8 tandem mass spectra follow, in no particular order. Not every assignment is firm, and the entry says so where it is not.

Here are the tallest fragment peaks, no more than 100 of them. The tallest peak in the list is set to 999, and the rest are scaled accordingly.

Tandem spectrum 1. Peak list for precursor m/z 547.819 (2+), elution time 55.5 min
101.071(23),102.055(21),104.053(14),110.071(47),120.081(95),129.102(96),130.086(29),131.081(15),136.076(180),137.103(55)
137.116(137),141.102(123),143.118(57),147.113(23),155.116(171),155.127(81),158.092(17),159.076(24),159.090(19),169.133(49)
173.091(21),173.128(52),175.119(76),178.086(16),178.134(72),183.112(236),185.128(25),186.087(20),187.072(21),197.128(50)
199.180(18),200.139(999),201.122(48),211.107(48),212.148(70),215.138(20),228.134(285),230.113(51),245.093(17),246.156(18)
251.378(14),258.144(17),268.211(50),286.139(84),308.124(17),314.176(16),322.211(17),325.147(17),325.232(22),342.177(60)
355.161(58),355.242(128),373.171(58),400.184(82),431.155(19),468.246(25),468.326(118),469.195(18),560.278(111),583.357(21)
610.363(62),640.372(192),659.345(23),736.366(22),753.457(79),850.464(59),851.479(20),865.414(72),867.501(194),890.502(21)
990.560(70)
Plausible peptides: {"NINIGDISIK(+8)": 0.99}
Modified residues: a heavy SILAC label on K10 | Intensity explained: 57% | Residues whose order the peaks leave open: N1-I2
What each peak is: y1 at 155.13; y2 at 268.21; y3 at 355.24; y4 at 468.33; y5 at 583.36; y6 at 640.37; y7 at 753.46; y8 at 867.50; b2 at 228.13; b3 at 342.18; y1-18 at 137.12; b2-17 at 211.11; b3-17 at 325.15; a2 at 200.14; int IS-28 at 173.13; int IS-18 at 183.11; int IS at 201.12; int IGD at 286.14; int GDIS at 373.17; int NIGD at 400.18

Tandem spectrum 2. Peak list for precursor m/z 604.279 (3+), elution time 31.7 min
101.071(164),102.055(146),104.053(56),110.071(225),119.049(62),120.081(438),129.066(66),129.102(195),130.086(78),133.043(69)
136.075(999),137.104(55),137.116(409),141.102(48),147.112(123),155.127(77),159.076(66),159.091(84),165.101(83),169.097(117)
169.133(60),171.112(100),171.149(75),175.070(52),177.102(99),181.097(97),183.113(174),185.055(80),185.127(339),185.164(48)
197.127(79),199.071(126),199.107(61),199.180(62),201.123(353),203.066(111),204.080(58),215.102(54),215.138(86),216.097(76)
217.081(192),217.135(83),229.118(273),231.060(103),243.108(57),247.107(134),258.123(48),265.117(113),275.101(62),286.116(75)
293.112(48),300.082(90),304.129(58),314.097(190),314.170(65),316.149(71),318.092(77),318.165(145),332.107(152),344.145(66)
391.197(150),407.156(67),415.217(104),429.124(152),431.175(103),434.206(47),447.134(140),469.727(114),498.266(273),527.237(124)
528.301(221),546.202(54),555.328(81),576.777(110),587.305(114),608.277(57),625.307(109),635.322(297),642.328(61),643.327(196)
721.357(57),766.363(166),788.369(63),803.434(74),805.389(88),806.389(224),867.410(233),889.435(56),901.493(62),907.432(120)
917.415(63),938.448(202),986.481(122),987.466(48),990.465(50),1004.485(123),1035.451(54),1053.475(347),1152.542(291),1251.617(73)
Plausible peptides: {"IDDSEVVDATMHGNAAR(+10)": 0.99}
Modified residues: a heavy SILAC label on R17 | Intensity explained: 38% | Residues whose order the peaks leave open: I1-D2, G13-A16
What each peak is: y1 at 185.13; y5 at 498.27; y6 at 635.32; y6(2+) at 318.17; y7 at 766.36; y8 at 867.41; y8(2+) at 434.21; y9 at 938.45; y9(2+) at 469.73; y10 at 1053.48; y10(2+) at 527.24; y11 at 1152.54; y11(2+) at 576.78; y12 at 1251.62; b2 at 229.12; b3 at 344.15; b4 at 431.18; a2 at 201.12; a3 at 316.15; int GNA at 243.11; int DDS-18 at 300.08; int DSE-18 at 314.10; int VVD at 314.17; int DDS at 318.09; int DSE at 332.11; int SEVV at 415.22; int DDSE at 447.13; imm E at 102.06; imm M at 104.05; imm H at 110.07

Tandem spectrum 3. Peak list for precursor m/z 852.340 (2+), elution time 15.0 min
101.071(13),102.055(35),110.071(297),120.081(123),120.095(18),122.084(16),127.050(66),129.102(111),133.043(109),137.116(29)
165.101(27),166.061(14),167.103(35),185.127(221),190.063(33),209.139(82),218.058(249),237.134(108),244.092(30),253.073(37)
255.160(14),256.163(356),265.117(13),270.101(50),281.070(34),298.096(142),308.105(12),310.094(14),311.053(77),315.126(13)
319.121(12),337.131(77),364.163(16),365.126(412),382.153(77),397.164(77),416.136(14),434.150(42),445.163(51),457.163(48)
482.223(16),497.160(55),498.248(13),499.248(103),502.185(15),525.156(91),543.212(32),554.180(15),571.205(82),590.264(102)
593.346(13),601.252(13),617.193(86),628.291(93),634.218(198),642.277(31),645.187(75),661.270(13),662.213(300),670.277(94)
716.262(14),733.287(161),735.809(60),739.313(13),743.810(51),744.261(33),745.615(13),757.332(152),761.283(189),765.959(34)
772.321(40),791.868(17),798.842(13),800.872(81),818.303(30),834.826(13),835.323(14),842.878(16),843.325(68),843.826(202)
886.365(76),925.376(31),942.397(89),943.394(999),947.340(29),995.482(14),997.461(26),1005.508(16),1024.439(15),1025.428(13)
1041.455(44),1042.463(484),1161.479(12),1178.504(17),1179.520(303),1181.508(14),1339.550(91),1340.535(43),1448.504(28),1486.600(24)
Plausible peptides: {"C(cam)GFC(cam)HVGEEENEAR(+10)": 0.99}
Modified residues: carbamidomethylation on C1, carbamidomethylation on C4 and a heavy SILAC label on R14 | Intensity explained: 79% | Residues whose order the peaks leave open: N11-E12
What each peak is: y1 at 185.13; y2 at 256.16; y4 at 499.25; y5 at 628.29; y6 at 757.33; y7 at 886.37; y8 at 943.39; y9 at 1042.46; y10 at 1179.52; y10(2+) at 590.26; y11 at 1339.55; y11(2+) at 670.28; y12(2+) at 743.81; y13(2+) at 772.32; b2 at 218.06; b3 at 365.13; b4 at 525.16; b5 at 662.21; b6 at 761.28; b7 at 818.30; b8 at 947.34; b12 at 1448.50; y4-17 at 482.22; y8-18 at 925.38; y9-17 at 1025.43; y11-18(2+) at 661.27; a1 at 133.04; a2 at 190.06; a3 at 337.13; a4 at 497.16; a5 at 634.22; a6 at 733.29; precursor-18(2+) at 843.33; precursor-17(2+) at 843.83; int HV-28 at 209.14; int HV at 237.13; int EN at 244.09; int C(cam)H-28 at 270.10; int C(cam)H at 298.10; int FC(cam) at 308.11; int NEA at 315.13; int C(cam)HV at 397.16; int FC(cam)H at 445.16; int GFC(cam)H at 502.19; imm E at 102.06; imm H at 110.07; imm F at 120.08

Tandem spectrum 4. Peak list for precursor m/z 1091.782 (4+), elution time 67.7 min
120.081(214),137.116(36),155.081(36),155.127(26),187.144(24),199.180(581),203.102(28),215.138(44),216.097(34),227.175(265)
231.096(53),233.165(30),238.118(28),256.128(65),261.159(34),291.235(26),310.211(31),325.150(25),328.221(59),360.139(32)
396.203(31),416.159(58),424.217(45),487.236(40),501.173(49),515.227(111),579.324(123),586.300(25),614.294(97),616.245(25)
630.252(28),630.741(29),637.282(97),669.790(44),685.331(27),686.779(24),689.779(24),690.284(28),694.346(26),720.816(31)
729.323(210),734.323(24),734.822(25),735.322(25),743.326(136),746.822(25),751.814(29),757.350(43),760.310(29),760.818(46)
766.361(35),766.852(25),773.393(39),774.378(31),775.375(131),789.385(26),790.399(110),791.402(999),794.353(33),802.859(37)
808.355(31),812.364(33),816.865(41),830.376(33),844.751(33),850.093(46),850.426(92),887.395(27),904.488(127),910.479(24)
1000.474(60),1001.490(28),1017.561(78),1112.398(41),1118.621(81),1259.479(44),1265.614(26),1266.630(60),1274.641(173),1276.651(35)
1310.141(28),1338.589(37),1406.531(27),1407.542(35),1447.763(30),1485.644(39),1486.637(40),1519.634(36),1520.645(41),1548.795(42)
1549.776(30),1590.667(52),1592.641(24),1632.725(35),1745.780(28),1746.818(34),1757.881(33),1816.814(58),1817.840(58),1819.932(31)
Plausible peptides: {"LITEENEEEHNFFLAPGTC(cam)VVDTGITNSQTLIPDC(cam)QK(+8)K(+8)": 0.99}
Modified residues: carbamidomethylation on C19, carbamidomethylation on C35, a heavy SILAC label on K37 and a heavy SILAC label on K38 | Intensity explained: 72% | Residues whose order the peaks leave open: N6-N11, P16-D22, T23-I25, N27-Q29, C35-Q36
What each peak is: y1 at 155.13; y2 at 291.24; y4 at 579.32; y5 at 694.35; y6 at 791.40; y6(2+) at 396.20; y7 at 904.49; y8 at 1017.56; y9 at 1118.62; y12 at 1447.76; y13 at 1548.80; y16 at 1819.93; y16(2+) at 910.48; y23(2+) at 1274.64; y23(3+) at 850.09; y24(2+) at 1310.14; b2 at 227.18; b3 at 328.22; b5 at 586.30; b11 at 1338.59; b11(2+) at 669.79; b12 at 1485.64; b12(2+) at 743.33; b13 at 1632.73; b13(2+) at 816.87; b14 at 1745.78; b15 at 1816.81; y1-18 at 137.12; y6-18 at 773.39; y6-17 at 774.38; y23-18(2+) at 1265.61; b3-18 at 310.21; b7-17 at 812.36; b12-18(2+) at 734.32; b12-17(2+) at 734.82; b13-17(2+) at 808.36; a2 at 199.18; int PG at 155.08; int IT-28 at 187.14; int TE-28 at 203.10; int IT at 215.14; int TN at 216.10; int TE at 231.10; int FL-28 at 233.17; int PGT-18 at 238.12; int PGT at 256.13; int FL at 261.16; int TEE at 360.14; int PGTC(cam) at 416.16; int PDC(cam)Q at 501.17; int PGTC(cam)V at 515.23; int PGTC(cam)VV at 614.29; int PDC(cam)QK(+8) at 637.28; imm F at 120.08; b12-17(2+) M+1 at 735.32; y23(3+) M+1 at 850.43; b12 M+1 at 1486.64

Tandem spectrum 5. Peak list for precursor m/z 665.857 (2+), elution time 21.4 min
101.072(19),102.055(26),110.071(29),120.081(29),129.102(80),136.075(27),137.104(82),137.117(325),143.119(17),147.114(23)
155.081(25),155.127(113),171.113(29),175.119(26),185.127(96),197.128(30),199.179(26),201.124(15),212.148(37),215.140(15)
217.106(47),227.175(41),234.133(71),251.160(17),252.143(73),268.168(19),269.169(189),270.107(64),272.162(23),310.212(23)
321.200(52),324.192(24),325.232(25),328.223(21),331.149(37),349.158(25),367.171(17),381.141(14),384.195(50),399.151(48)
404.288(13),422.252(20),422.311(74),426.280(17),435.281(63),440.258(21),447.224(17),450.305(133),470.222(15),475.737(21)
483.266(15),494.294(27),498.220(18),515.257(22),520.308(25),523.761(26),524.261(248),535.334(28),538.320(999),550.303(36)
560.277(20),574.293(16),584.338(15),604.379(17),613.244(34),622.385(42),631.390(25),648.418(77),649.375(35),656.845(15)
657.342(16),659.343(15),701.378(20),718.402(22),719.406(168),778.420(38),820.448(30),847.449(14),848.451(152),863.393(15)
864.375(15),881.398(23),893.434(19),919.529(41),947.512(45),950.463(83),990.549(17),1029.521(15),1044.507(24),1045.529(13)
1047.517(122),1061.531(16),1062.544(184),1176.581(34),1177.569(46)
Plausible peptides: {"R(+10)LGLPGDEVDNK(+8)": 0.99}
Modified residues: a heavy SILAC label on R1 and a heavy SILAC label on K12 | Intensity explained: 37% | Residues whose order the peaks leave open: R1-L4, P5-G6
What each peak is: y1 at 155.13; y2 at 269.17; y3 at 384.20; y4 at 483.27; y8 at 881.40; b4 at 450.31; b6 at 604.38; b7 at 719.41; b8 at 848.45; b9 at 947.51; b10 at 1062.54; b11 at 1176.58; y1-18 at 137.12; y2-18 at 251.16; y2-17 at 252.14; y3-17 at 367.17; y8-18 at 863.39; y8-17 at 864.38; y11-17(2+) at 574.29; a4 at 422.31; a8 at 820.45; precursor-18(2+) at 656.85; precursor-17(2+) at 657.34; int PGD at 270.11; int PGDE at 399.15; int PGDEV at 498.22; int PGDEVD at 613.24; imm E at 102.06

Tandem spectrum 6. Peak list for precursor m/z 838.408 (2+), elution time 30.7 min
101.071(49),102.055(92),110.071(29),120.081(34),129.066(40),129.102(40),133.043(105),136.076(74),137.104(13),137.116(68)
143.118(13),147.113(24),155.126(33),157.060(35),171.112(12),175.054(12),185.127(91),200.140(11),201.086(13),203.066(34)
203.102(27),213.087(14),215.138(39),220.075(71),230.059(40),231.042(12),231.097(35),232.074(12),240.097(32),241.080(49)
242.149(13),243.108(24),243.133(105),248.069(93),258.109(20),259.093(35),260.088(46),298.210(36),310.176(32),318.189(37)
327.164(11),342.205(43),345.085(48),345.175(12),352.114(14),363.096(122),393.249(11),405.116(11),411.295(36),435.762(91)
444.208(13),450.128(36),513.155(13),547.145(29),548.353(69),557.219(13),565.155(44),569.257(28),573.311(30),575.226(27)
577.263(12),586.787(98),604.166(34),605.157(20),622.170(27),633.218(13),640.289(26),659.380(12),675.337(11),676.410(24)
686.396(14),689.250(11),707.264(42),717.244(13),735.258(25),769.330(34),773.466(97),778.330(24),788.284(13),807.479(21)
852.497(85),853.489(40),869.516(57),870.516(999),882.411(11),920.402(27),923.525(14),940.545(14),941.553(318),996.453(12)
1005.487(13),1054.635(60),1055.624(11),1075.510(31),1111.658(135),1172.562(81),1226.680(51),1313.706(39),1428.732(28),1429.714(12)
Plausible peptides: {"C(cam)SDSDGLAPPQHLIR(+10)": 0.99}
Modified residues: carbamidomethylation on C1 and a heavy SILAC label on R15 | Intensity explained: 63% | Residues whose order the peaks leave open: C1-S2
What each peak is: y1 at 185.13; y2 at 298.21; y3 at 411.30; y4 at 548.35; y5 at 676.41; y6 at 773.47; y7 at 870.52; y7(2+) at 435.76; y8 at 941.55; y9 at 1054.64; y10 at 1111.66; y11 at 1226.68; y12 at 1313.71; y13 at 1428.73; b2 at 248.07; b3 at 363.10; b4 at 450.13; b5 at 565.16; b6 at 622.17; b7 at 735.26; y5-17 at 659.38; y7-17 at 853.49; b2-18 at 230.06; b3-18 at 345.09; b5-18 at 547.15; b6-18 at 604.17; b7-18 at 717.24; b8-18 at 788.28; a1 at 133.04; a2 at 220.08; a7 at 707.26; int GL-28 at 143.12; int GL at 171.11; int SD at 203.07; int GLA at 242.15; int SDG at 260.09; int PPQHL at 573.31; int PPQHLI at 686.40; imm Q at 101.07; imm H at 110.07

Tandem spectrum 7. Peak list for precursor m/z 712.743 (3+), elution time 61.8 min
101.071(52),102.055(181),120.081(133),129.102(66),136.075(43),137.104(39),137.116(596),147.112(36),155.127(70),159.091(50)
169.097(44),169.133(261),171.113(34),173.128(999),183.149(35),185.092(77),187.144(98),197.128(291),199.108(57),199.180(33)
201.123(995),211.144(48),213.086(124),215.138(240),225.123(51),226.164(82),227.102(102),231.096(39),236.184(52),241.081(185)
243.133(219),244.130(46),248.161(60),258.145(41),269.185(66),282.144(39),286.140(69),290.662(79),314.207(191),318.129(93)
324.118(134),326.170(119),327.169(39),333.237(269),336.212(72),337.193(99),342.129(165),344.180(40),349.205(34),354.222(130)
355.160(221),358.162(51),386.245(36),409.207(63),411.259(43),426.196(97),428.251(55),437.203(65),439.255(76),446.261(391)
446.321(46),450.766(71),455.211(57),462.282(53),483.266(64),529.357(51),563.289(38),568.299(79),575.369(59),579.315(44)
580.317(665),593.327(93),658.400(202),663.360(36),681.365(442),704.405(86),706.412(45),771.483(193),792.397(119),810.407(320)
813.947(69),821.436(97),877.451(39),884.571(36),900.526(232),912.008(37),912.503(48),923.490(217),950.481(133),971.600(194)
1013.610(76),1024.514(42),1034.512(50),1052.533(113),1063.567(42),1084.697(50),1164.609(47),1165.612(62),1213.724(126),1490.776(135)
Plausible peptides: {"SLLPVK(+8)PVEIEIETPEQAK(+8)": 0.99}
Modified residues: a heavy SILAC label on K6 and a heavy SILAC label on K19 | Intensity explained: 71% | Residues whose order the peaks leave open: S1-L2, P7-E9
What each peak is: y1 at 155.13; y2 at 226.16; y3 at 354.22; y4 at 483.27; y5 at 580.32; y5(2+) at 290.66; y6 at 681.37; y7 at 810.41; y8 at 923.49; y9 at 1052.53; y10 at 1165.61; y13 at 1490.78; y14(2+) at 813.95; y16(2+) at 912.01; b2 at 201.12; b3 at 314.21; b4 at 411.26; b9 at 971.60; b11 at 1213.72; y1-18 at 137.12; y3-18 at 336.21; y3-17 at 337.19; y5-17 at 563.29; y6-18 at 663.36; y7-18 at 792.40; a2 at 173.13; int PV-28 at 169.13; int TP-28 at 171.11; int LP-28 at 183.15; int PV at 197.13; int TP at 199.11; int LP at 211.14; int ET-18 at 213.09; int EI-28 at 215.14; int EI-18 at 225.12; int PE at 227.10; int ET at 231.10; int VK(+8) at 236.18; int EI at 243.13; int PVE at 326.17; int PVK(+8) at 333.24; int IET at 344.18; int PEQ at 355.16; int PEQA at 426.20; int PVEI at 439.26; int LPVK(+8) at 446.32; int K(+8)PVE at 462.28; int PVK(+8)PV at 529.36; int PVEIE at 568.30; int PVK(+8)PVE at 658.40; imm Q at 101.07; imm E at 102.06; y16(2+) M+1 at 912.50

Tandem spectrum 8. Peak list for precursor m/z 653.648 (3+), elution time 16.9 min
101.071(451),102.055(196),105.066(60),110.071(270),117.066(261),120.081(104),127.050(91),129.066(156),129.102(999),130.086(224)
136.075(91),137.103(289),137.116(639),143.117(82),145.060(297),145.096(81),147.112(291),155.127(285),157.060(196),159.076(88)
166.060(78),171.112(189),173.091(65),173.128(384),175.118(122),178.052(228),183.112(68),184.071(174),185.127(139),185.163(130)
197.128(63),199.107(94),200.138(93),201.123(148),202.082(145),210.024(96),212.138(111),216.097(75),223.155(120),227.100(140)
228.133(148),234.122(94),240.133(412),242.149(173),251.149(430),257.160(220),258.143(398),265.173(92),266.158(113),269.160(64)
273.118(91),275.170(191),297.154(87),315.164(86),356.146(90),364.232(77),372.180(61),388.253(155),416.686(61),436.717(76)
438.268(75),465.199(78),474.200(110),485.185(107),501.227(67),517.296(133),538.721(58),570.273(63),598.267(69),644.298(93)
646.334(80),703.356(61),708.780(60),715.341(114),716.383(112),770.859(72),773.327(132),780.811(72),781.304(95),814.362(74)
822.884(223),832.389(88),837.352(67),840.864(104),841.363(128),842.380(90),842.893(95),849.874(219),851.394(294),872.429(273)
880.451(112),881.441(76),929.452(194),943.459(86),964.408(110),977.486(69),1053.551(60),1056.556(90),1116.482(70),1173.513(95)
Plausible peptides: {"(cam)-GSLGSQGAKDEPEEELQK": 0.20, "GSLGSQGAKD(cam)EPEEELQK": 0.20, "GSLGSQGAKDE(cam)PEEELQK": 0.15, "GSLGSQGAKDEPEE(cam)ELQK": 0.05}
Same sequence; the site is what is uncertain.
What each peak is for the leading candidate: y1 at 147.11; y2 at 275.17; y3 at 388.25; y4 at 517.30; y5 at 646.33; y7 at 872.43; y7(2+) at 436.72; y15(2+) at 822.88; b2 at 202.08; b3 at 315.16; b7 at 644.30; b8 at 715.34; b16(2+) at 842.89; y1-18 at 129.10; y1-17 at 130.09; y2-18 at 257.16; y2-17 at 258.14; y15-17(2+) at 814.36; b2-18 at 184.07; b3-18 at 297.15; imm Q at 101.07; imm E at 102.06

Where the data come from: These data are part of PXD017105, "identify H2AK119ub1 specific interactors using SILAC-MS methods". Sample origin: Homo sapiens. Sample details: strain: HEK293T; material: nuclear extract pull-down; extract: mononucleosome pull-down, in-gel digest; bait: H2AK119ub1 mononucleosome and unmodified H2A mononucleosome mixed. Proteolysis: trypsin. MS/MS on Q Exactive, fragmentation by HCD.